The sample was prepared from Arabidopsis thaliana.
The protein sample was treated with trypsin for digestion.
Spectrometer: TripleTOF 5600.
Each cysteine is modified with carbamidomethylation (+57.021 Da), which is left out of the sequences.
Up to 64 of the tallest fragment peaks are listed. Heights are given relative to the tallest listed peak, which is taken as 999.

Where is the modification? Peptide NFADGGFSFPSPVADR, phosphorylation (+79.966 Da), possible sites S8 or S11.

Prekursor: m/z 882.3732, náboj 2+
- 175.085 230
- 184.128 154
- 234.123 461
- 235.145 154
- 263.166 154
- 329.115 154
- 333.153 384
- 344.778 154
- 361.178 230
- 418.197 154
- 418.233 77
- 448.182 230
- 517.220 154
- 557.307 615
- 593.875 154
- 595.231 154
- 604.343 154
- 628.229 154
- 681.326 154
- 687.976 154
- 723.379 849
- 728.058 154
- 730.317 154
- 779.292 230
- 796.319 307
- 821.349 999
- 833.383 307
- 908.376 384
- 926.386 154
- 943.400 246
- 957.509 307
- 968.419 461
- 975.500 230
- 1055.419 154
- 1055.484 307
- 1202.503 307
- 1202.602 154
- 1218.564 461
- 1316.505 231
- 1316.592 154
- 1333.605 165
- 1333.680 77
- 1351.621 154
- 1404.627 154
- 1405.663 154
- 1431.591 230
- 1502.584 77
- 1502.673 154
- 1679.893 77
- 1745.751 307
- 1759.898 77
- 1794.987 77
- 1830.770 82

The peptide is NFADGGFSFPS(+79.97)PVADR; the site is S11. Supporting ion data: b(8) at 796.319, y(7) at 821.349 and y(8) at 968.419. Fit: S11, not S8.

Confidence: 99%
Fragment annotation: 234.123 (a(2)), 333.153 (b(3)), 361.178 (y(3)), 448.182 (b(4)), 557.307 (y(5)), 723.379 (y(7)-H3PO4), 779.292 (b(8)-NH3), 796.319 (b(8)), 821.349 (y(7)), 833.383 (prec-H3PO4++), 943.400 (b(9)), 968.419 (y(8)), 1202.503 (y(10)), 1316.592 (y(12)), 1333.605 (y(13)-H3PO4), 1404.627 (y(14)-H3PO4), 1431.591 (y(13))